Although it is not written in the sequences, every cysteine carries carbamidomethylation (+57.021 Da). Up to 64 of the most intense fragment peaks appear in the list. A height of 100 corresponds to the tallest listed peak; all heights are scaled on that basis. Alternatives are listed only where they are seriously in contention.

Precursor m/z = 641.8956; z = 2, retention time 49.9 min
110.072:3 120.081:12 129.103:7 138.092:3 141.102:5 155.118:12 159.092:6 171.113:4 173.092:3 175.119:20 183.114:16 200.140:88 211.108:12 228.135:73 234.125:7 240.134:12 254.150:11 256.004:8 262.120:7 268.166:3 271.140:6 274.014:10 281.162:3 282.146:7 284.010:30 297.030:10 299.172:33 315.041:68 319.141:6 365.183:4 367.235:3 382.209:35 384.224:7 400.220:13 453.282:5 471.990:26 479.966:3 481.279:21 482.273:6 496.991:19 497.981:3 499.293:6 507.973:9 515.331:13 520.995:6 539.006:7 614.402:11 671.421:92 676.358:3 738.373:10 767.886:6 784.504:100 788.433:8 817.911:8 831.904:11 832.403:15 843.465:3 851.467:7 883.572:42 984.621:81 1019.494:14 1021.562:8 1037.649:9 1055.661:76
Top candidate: NLATVIGVNLIR, 0.99
Modified residues: none | Calculated monoisotopic mass: 1281.7769 Da | Explained intensity: 64% | From protein: Rho GTPase-activating protein 25 (ARHGAP25, P42331) | Position in protein: 311-322 | Order taken from the database: N1-L2, N9-I11
Fragment ions:
175.119,y1
515.331,y4
614.402,y5
671.421,y6
784.504,y7
883.572,y8
984.621,y9
1055.661,y10
228.135,b2
299.172,b3
400.220,b4
499.293,b5
1037.649,y10-H2O
211.108,b2-NH3
281.162,b3-H2O
282.146,b3-NH3
382.209,b4-H2O
481.279,b5-H2O
200.140,a2
171.113,int IG
173.092,int AT
271.140,int GVN
384.224,int IGVN

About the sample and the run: The sample analysed here came from Homo sapiens. Fragmentation used: HCD.